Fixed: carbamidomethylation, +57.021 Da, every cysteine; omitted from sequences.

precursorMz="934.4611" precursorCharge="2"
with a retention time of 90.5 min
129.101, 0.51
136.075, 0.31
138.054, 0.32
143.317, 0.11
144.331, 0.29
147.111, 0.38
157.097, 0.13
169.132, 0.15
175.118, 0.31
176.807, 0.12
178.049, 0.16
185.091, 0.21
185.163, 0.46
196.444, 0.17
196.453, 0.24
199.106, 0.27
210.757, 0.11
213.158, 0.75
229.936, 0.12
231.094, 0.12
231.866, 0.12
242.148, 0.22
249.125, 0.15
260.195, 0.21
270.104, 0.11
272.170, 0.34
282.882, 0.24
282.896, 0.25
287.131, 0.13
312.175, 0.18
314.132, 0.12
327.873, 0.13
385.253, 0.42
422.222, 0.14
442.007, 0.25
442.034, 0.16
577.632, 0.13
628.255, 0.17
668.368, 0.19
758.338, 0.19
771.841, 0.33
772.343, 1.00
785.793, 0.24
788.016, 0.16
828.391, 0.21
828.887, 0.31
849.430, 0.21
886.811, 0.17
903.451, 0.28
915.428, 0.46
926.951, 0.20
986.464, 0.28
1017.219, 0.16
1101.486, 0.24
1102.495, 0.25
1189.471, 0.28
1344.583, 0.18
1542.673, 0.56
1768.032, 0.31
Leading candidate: LVIPTDQDASCPADLPR
Confidence: confident, 99%
Elemental formula: C79H130N22O28S
Theoretical neutral mass: 1866.9146 Da
Mass error: -3.7 ppm
Share of listed intensity explained: 35%
Backbone bonds with an ion: 11 of 16
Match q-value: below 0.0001
Source protein: Bridge-like lipid transfer protein family member 3B (BLTP3B, A0A671VSM0)
Observed mass: 1866.908 Da
Order not shown by the fragments: L1-V2, P4-T5, D6-Q7, P12-D14
Fragment assignments:
175.12,y1
185.16,a2
213.16,b2
272.17,y2
314.13,int. PTD
385.25,y3
628.26,int. PTDQDA
668.37,y6
771.84,y14^2
828.39,y7
915.43,y8
986.46,y9
1101.49,y10
1102.50,y10+i
1344.58,y12
1542.67,y14

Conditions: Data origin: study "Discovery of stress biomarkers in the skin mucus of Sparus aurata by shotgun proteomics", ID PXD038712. Biological source: Sparus aurata. Protein digestion was performed with trypsin. Mass spectrometer: Q Exactive.